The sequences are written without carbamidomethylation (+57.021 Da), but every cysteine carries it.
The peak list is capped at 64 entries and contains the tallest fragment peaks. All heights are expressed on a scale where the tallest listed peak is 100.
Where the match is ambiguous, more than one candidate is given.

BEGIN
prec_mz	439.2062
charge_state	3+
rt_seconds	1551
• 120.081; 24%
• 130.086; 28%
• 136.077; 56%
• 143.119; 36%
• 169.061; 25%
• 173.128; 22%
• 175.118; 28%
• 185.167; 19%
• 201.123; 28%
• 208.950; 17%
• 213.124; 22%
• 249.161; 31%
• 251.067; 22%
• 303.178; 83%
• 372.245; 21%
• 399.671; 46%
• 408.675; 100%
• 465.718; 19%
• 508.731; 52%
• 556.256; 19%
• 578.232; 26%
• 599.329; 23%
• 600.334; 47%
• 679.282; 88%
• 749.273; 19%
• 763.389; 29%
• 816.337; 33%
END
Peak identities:
169.06 b2-H2O
173.13 int. IS-CO
175.12 y1
201.12 int. IS
303.18 y2
399.67 y6-H2O(2+)
408.68 y6(2+)
508.73 y8(2+)
578.23 y4
679.28 y5
816.34 y6
Match: EGISIHTCDQR
P(correct): 99%
Mods: only the fixed ones
Calculated mass: 1314.5986 Da
Cleavages seen: 6 of 10
Measured neutral mass: 1314.597 Da
Order taken from the database: E1-I3, S4-I5, C8-D9

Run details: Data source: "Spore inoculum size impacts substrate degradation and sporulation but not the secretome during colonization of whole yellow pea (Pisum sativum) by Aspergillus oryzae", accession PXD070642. Species in the dataset: Lathyrus oleraceus and Aspergillus oryzae RIB40. Experimental condition: material: aqueous extract of colonized pea; time: 7 days; medium: whole yellow pea (solid-state fermentation). Cleavage enzyme: trypsin. The measurements were made on Orbitrap Exploris 480.